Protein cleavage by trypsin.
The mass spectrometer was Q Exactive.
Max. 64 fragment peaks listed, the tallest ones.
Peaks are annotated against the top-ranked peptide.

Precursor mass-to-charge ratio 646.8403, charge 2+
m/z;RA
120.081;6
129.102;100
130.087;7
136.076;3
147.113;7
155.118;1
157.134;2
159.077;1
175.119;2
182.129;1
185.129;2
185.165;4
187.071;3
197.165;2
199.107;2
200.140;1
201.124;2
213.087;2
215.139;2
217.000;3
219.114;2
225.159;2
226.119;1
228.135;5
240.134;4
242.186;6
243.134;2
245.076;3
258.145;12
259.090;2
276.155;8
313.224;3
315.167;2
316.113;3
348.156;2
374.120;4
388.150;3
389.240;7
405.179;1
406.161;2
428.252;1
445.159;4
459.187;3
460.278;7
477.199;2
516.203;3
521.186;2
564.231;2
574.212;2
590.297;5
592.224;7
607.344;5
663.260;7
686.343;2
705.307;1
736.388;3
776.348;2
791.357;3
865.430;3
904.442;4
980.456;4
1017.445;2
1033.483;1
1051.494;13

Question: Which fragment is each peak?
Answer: y(1) = 147.113, y(2) = 276.155, y(3) = 389.240, y(4) = 460.278, y(5) = 607.344, y(6) = 736.388, y(7) = 865.430, y(8) = 980.456, y(9) = 1051.494, y(10)²⁺ = 590.297, b(2) = 242.186, b(3) = 313.224, b(4) = 428.252, b(6) = 686.343, b(8) = 904.442, y(1)-H2O = 129.102, y(1)-NH3 = 130.087, y(2)-H2O = 258.145, y(9)-H2O = 1033.483, b(2)-NH3 = 225.159, int KAD = 315.167, int ADE = 316.113, int EFA = 348.156, int DEE = 374.120, int EEF-H2O = 388.150, int EEF = 406.161, int ADEE = 445.159, int EEFA = 477.199, int DEEF = 521.186, imm F = 120.081

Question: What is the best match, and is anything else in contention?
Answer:
  LKADEEFAIEK [99%]